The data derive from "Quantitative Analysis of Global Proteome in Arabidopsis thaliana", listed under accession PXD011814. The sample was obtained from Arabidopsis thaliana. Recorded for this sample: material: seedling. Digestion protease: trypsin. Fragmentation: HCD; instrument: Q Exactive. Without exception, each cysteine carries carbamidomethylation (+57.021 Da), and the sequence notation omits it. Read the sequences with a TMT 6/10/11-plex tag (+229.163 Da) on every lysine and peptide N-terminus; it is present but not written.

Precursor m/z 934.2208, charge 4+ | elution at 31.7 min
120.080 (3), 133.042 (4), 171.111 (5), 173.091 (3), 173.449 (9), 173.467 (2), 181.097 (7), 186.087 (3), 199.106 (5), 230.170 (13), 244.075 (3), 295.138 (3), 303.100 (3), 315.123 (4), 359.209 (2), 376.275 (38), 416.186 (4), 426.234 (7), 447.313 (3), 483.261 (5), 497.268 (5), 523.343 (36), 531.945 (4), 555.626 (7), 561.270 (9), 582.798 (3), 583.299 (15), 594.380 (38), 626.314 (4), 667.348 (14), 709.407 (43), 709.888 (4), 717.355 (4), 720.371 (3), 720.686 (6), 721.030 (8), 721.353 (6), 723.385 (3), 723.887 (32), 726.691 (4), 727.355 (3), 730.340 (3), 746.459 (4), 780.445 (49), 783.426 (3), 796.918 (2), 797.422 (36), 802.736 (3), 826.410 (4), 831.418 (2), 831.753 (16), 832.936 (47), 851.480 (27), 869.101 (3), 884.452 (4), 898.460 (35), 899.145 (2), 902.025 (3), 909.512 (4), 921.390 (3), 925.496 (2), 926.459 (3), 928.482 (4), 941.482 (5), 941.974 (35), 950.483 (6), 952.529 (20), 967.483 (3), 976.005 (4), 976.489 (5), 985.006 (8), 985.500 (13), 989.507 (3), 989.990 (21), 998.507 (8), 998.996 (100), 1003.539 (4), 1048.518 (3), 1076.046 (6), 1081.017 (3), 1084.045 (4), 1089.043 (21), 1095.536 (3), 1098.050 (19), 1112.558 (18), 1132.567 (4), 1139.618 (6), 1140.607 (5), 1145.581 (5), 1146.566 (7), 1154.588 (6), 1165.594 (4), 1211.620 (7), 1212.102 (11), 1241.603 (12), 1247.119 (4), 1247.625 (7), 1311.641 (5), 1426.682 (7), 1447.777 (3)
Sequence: ESDSCKPAIFAMSNPTLNAECTAADAFK [almost certain, 99%]
Elemental formula: C152[13C]12H260N37[15N]3O52S3; Monoisotopic mass: 3732.8406 Da; Error: +3.6 ppm; Bond coverage: 22 of 27; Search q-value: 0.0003; Observed mass: 3732.854 Da; Order taken from the database: S2-D3, S4-K6, P7-A8, P15-T16
Annotated peaks: y1 at 376.275 | y2 at 523.343 | y3 at 594.380 | y4 at 709.407 | y5 at 780.445 | y6 at 851.480 | y7 at 952.529 | y8 at 1112.558 | y9 at 1241.603 | y11 at 1426.682 | y15²⁺ at 926.459 | b1 at 359.209 | b3 at 561.270 | b6 at 1165.594 | b6²⁺ at 583.299 | b8²⁺ at 667.348 | b9²⁺ at 723.887 | b10²⁺ at 797.422 | b11²⁺ at 832.936 | b12²⁺ at 898.460 | b13²⁺ at 941.974 | b14²⁺ at 998.996 | b16²⁺ at 1098.050 | b17²⁺ at 1154.588 | b18²⁺ at 1211.620 | b19²⁺ at 1247.119 | b20²⁺ at 1311.641 | y8-NH3 at 1095.536 | b14-H2O²⁺ at 989.990 | b16-H2O²⁺ at 1089.043 | b17-H2O²⁺ at 1145.581 | int. PT-CO at 171.111 | int. TA at 173.091 | int. PT-H2O at 181.097 | int. NA at 186.087 | int. PT at 199.106 | int. NPTL at 426.234 | int. PTLNA at 497.268 | int. PTLNAE at 626.314 | immonium F at 120.080 | immonium C(cam) at 133.042 | cleaved tag at 230.170 | b19²⁺ M+1 at 1247.625